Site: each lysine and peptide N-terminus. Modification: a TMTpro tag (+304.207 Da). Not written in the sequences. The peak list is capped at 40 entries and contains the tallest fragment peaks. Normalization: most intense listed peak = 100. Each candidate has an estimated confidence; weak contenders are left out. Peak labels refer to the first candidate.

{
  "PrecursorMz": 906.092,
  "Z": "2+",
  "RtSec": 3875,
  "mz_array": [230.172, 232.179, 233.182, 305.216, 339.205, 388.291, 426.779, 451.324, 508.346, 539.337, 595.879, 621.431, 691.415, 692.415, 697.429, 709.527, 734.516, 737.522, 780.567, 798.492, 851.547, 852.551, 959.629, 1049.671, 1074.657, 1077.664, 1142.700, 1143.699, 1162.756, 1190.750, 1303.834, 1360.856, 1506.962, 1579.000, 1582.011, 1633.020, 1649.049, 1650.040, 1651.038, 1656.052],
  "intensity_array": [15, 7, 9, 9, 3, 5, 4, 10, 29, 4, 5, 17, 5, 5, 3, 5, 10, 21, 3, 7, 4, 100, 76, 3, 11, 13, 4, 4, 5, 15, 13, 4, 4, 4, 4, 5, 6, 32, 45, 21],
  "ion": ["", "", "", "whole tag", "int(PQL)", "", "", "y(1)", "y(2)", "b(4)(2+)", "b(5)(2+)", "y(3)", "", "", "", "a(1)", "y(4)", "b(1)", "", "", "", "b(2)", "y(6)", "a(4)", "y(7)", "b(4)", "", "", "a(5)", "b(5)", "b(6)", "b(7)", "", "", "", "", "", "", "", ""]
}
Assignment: KDPQLLGK - very strong, 99%
Modified residues: only the fixed ones
Intensity explained: 64%
Bond coverage: 6 of 7
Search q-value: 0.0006
From protein: G protein-regulated inducer of neurite outgrowth 1 (Gprin1, Q3UNH4)
Taxon: Mus musculus
Precursor neutral mass: 1810.169 Da
Stretches of unproven order: P3-Q4

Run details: This one is from Mus musculus. Sample details: run type: fraction series; material: neocortex; fraction: basic pH fraction 20. Peptides were produced with trypsin as the protease. Fragmentation: HCD; instrument: Orbitrap Exploris 480.